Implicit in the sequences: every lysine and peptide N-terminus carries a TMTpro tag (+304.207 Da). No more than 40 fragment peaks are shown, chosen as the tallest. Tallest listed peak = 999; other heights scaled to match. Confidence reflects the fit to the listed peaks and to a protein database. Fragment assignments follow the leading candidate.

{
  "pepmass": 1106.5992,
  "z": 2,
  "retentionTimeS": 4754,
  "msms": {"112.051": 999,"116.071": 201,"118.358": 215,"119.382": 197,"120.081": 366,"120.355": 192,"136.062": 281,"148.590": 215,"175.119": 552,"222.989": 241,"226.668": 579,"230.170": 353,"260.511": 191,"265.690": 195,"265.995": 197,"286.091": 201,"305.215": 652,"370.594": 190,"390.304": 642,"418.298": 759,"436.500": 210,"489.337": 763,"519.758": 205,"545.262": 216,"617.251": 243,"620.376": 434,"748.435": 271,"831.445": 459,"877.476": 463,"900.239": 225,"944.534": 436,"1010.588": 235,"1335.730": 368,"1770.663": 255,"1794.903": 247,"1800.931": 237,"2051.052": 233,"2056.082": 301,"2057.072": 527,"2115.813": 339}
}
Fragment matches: [(175.119, "y1"), (831.445, "y8"), (944.534, "y9"), (1335.730, "y12"), (1794.903, "y16"), (418.298, "b1"), (489.337, "b2"), (620.376, "b3"), (748.435, "b4"), (877.476, "b5"), (390.304, "a1"), (120.081, "immonium F"), (305.215, "cleaved tag")]
Possible identities:
- LAMQEFMILPVGAANFR [0.99]
Formula: C95[13C]7H163N23[15N]2O25S2; Calculated mass: 2211.1869 Da; Matched intensity: 46%; Bond coverage: 8 of 16; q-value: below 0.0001; Source protein: Alpha-enolase (ENO1, P06733); Position in protein: 163-179; Taxon: Homo sapiens; Neutral mass: 2211.184 Da; Residues the ladder does not order: F6-I8, P10-F16

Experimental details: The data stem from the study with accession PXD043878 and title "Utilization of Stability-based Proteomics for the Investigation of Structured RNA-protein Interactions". The sample was prepared from Homo sapiens. Conditions of this sample: strain: LNCaP; material: nuclear lysate. Proteins were proteolysed with trypsin. Instrument and fragmentation method: Orbitrap Exploris 480, HCD.